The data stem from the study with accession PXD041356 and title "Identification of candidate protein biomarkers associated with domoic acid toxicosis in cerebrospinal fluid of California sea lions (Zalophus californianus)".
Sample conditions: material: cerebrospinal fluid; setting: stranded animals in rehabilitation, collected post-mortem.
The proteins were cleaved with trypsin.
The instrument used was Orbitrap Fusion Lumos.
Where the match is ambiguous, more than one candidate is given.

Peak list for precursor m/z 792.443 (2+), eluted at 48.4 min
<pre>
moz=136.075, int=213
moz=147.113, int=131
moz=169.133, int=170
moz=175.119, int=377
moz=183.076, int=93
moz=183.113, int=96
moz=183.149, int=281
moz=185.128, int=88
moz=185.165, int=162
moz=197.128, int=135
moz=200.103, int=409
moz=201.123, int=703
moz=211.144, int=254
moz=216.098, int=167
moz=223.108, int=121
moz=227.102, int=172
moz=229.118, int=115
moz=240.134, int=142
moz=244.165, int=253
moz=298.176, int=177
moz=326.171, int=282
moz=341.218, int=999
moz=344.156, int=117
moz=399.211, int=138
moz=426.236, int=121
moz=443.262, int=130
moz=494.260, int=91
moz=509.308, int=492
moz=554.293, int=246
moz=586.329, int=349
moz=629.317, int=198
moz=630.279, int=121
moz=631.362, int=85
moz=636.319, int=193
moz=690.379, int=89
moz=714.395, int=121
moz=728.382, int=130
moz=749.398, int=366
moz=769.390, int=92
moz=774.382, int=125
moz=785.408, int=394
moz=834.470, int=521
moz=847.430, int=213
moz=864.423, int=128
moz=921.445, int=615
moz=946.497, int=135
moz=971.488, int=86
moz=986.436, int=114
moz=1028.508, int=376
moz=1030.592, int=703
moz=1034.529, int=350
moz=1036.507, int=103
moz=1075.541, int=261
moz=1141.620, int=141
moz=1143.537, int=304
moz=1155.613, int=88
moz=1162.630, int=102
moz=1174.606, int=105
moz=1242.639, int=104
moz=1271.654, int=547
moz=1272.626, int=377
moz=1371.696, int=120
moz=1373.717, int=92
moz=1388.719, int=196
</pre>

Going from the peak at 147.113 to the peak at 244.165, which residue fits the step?
The interval measures 97.052 and matches proline (P), residue mass 97.053.

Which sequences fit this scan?
PLSQQPVPEVPAPPK (prob. 99%)

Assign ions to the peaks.
y1 (147.113), a2 (183.149), b2 (211.144), y2 (244.165), b3 (298.176), internal-VPE (326.171), y3 (341.218), internal-SQQ (344.156), b4 (426.236), internal-PEVPA (494.260), y5 (509.308), b5 (554.293), y8 (834.470), y10 (1030.592), y11-NH3 (1141.620), b11-NH3 (1155.613)